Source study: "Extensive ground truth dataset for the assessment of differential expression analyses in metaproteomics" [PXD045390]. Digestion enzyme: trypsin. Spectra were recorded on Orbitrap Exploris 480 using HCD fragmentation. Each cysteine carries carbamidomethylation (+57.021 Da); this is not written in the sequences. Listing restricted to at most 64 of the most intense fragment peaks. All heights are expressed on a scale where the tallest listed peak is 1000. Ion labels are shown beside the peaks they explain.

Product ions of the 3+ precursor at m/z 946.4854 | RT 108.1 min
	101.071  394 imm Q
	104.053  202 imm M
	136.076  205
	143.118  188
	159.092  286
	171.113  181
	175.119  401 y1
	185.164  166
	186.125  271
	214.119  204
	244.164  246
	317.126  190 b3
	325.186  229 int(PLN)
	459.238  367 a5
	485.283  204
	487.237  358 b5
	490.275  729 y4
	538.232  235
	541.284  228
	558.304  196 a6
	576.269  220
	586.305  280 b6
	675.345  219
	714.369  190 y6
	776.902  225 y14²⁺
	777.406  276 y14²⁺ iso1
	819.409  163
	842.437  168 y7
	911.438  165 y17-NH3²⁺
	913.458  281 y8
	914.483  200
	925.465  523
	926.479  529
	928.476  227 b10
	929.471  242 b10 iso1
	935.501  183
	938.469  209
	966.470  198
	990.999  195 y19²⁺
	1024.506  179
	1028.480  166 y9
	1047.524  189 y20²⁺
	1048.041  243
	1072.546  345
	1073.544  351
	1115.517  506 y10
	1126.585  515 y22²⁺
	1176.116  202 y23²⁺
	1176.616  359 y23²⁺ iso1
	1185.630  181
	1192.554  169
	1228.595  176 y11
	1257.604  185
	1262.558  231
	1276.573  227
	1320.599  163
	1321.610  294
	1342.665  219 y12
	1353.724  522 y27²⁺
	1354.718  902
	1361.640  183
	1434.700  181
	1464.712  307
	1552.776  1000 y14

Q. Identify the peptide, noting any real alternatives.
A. MGQGLVGTIAASAQPLNLSDAQSHPAFR
Assignment confidence: high, 99%
Another precursor seems to contribute: LGYGM[Oxidation]PALFPDEVPGGVR (2+), giving 171.113: b2, 485.283: y5, 538.232: b5, 819.409: b8, 1072.546: y10, 1185.630: y11